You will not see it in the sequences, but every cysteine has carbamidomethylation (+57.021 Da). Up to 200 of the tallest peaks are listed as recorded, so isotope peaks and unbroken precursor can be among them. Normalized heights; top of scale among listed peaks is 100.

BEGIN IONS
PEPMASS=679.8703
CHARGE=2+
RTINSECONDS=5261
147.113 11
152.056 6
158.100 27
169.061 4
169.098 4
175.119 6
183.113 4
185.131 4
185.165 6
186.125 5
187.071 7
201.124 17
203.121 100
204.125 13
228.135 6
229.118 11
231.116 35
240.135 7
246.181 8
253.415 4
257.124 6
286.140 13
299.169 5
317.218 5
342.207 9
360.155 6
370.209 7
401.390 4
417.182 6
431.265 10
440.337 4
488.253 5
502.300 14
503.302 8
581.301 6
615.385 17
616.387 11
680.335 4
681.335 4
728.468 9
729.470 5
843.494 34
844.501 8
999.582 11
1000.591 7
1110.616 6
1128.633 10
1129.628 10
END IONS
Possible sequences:
1. MVEGVN(deam)ILANAVK | 99%
Mods: deamidation on N6; Matched intensity: 78%; Protein's organism: Cupriavidus metallidurans
Peak labels: 147.113 = y1, 169.061 = EG-H2O internal, 187.071 = EG internal, 201.124 = VE-CO internal, 203.121 = a2, 204.125 = a2 iso1, 229.118 = VE internal, 231.116 = b2, 246.181 = y2, 257.124 = ANA internal, 286.140 = VEG internal, 299.169 = LAN internal, 317.218 = y3, 360.155 = b3, 370.209 = LANA internal, 417.182 = b4, 431.265 = y4, 502.300 = y5, 503.302 = y5 iso1, 615.385 = y6, 616.387 = y6 iso1, 728.468 = y7, 729.470 = y7 iso1, 843.494 = y8, 844.501 = y8 iso1, 999.582 = y10, 1000.591 = y10 iso1, 1110.616 = y11-H2O, 1128.633 = y11, 1129.628 = y11 iso1

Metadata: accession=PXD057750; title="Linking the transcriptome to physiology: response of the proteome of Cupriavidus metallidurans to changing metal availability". Species sampled: Cupriavidus metallidurans CH34. Sample conditions: medium: Tris-buffered mineral salt medium with sodium gluconate. Protease: trypsin. Setup: Orbitrap Exploris 480, HCD.